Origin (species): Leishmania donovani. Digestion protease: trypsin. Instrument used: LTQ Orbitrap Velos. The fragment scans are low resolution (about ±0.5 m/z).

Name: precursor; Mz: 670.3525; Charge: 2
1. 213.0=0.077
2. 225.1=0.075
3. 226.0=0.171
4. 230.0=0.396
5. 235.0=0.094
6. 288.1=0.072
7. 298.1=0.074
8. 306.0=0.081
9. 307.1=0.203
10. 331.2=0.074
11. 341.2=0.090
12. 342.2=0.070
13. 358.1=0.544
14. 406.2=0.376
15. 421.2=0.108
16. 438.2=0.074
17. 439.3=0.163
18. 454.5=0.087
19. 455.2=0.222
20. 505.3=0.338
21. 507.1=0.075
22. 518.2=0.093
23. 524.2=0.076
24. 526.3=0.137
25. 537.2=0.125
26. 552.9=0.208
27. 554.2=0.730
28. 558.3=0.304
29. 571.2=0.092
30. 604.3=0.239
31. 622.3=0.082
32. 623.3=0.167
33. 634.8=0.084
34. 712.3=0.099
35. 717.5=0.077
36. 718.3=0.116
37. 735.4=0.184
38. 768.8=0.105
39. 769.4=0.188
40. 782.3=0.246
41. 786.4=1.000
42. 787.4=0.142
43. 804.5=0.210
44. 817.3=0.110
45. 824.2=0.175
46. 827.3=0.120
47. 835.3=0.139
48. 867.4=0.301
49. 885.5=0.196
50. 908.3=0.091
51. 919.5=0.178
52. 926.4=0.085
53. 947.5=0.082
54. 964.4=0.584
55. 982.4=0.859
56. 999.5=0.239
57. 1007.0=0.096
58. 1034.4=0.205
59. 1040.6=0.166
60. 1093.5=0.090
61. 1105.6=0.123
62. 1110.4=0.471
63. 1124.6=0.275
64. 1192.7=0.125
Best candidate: DPQNVIDSIKPN (near certain, 99%)
Modifications: none; Formula: C57H94N16O21; Theoretical neutral mass: 1338.6779 Da; Error: +9.3 ppm; Bonds covered: 6 of 11; Source protein: plant cystathionine gamma-synthase (CGC20_15095, A0A3S7X9N0); Organism: Leishmania donovani; Precursor neutral mass: 1338.690 Da; Cleavage: one end was not made by the enzyme
Interpreted peaks: 230.0 y2; 358.1 y3; 558.3 y5; 786.4 y7; 885.5 y8; 999.5 y9; 341.2 b3; 455.2 b4; 554.2 b5; 782.3 b7; 982.4 b9; 1110.4 b10; 769.4 y7-NH3; 438.2 b4-NH3; 537.2 b5-NH3; 964.4 b9-H2O; 1093.5 b10-NH3; 526.3 a5; 787.4 y7 isotope